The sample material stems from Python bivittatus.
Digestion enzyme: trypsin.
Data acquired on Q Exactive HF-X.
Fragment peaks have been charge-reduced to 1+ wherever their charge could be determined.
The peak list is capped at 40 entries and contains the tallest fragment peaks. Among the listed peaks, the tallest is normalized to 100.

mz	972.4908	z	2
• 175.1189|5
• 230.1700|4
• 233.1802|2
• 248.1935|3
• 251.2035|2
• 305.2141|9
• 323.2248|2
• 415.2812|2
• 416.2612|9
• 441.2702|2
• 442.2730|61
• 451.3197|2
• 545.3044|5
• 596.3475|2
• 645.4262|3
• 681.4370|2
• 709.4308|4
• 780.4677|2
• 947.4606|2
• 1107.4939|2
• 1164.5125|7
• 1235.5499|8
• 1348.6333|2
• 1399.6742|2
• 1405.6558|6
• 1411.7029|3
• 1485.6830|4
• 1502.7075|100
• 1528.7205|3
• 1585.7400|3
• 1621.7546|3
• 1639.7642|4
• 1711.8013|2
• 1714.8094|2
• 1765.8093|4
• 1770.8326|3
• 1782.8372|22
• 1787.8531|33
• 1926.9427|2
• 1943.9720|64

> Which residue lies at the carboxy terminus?
The residue is arginine (R).

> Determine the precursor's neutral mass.
Applying (m/z − 1.00728) × 2 yields 1942.967 Da.

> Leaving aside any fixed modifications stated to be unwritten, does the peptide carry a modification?
Yes. Mods: a TMTpro tag on the N-terminus, carbamidomethylation on C7 and carbamidomethylation on C8.

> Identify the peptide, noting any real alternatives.
(tmtpro)-HPGIAGC(cam)C(cam)IEEGLAR
Estimated confidence: 99%

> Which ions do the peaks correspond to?
- 175.1189: y1
- 305.2141: tag ion
- 416.2612: y4
- 442.2730: b1
- 545.3044: y5
- 596.3475: b3
- 681.4370: a4
- 709.4308: b4
- 780.4677: b5
- 947.4606: y8
- 1107.4939: y9
- 1164.5125: y10
- 1235.5499: y11
- 1348.6333: y12
- 1399.6742: b10
- 1405.6558: y13
- 1485.6830: y14-NH3
- 1502.7075: y14
- 1528.7205: b11
- 1585.7400: b12
- 1943.9720: precursor

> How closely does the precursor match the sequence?
The mass error is -0.4 ppm, as the calculated m/z is 972.4912.